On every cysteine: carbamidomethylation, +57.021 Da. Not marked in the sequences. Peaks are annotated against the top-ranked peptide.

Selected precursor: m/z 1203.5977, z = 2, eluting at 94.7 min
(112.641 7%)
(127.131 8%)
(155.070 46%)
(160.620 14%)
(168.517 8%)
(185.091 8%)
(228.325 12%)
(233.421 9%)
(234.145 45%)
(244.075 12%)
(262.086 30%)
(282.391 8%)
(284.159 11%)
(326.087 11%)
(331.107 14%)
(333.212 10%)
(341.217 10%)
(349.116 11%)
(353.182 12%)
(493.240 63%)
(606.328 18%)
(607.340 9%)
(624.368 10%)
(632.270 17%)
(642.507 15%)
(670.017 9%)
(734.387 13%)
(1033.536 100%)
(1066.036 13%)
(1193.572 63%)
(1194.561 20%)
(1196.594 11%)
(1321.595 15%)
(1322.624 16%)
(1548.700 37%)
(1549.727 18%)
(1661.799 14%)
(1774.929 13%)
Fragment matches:
| m/z | ion |
|---|---|
| 234.145 | y2 +SK |
| 333.212 | y3 +V |
| 493.240 | y4 +C |
| 606.328 | y5 +I |
| 734.387 | y6 +Q |
| 1033.536 | y9 +PTT |
| 1193.572 | y10 +C |
| 1774.929 | y15 |
| 262.086 | b2 +CT |
| 349.116 | b3 +S |
| 632.270 | b6 +PSV |
| 244.075 | b2-H2O |
| 331.107 | b3-H2O |
| 1196.594 | b11-NH3 |
| 185.091 | internal SP |
| 284.159 | internal PSV |
| 341.217 | internal LLN |
| 624.368 | internal PSVLLN |
First choice: CTSPSVLLNLQCPTTQICVSK 99%
Mods: only the fixed ones; Formula: C100H172N28O34S3; Backbone bonds with an ion: 10 of 20; Protein match: Choline transporter-like protein 5 (SLC44A5, Q8NCS7); Protein positions: 100-120; Taxon: Homo sapiens

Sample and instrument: Species sampled: Homo sapiens. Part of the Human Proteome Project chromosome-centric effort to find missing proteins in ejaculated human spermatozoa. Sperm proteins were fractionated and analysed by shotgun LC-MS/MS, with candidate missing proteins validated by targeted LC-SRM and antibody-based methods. Experimental condition: material: ejaculated spermatozoa. Digestion enzyme: trypsin. Spectra were acquired by HCD fragmentation.